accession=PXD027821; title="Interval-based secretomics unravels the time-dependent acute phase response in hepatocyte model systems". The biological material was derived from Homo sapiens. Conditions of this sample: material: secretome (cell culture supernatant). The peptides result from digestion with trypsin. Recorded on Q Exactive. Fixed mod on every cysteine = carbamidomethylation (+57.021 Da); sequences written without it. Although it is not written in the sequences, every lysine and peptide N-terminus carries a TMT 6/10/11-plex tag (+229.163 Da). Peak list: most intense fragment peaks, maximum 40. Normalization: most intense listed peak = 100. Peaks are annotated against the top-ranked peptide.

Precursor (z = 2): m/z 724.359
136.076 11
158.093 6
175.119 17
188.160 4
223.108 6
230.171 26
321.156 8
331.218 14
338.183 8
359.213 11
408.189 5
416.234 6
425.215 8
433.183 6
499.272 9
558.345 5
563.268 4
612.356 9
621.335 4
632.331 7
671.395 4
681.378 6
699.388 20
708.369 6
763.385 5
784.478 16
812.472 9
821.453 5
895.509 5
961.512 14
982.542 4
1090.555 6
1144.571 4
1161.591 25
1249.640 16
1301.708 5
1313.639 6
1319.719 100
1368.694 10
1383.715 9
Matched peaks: 136.076 is Imm-Y, 158.093 is y1-NH3, 175.119 is y1, 230.171 is whole tag, 321.156 is y2-NH3, 331.218 is a1, 338.183 is y2, 359.213 is b1, 408.189 is y3-NH3, 416.234 is b2, 425.215 is y3, 499.272 is b3-CH4SO, 563.268 is b3, 612.356 is b4-CH4SO, 621.335 is y5-CH4SO, 699.388 is b5-CH4SO, 708.369 is y6-CH4SO, 763.385 is b5, 812.472 is b6-CH4SO, 821.453 is y7-CH4SO
Rank 1: EGM(ox)LSIM(ox)SYR
Confidence in the match: almost certain
PTMs: oxidation on M3 and oxidation on M7
Theoretical neutral mass: 1446.7050 Da
Matched intensity: 43%
Backbone bonds with an ion: 7 of 9
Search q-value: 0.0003
Protein match: Complement C5 (C5, P01031)
Taxon: Homo sapiens
Neutral mass: 1446.703 Da
Order not shown by the fragments: L4-S5, I6-M7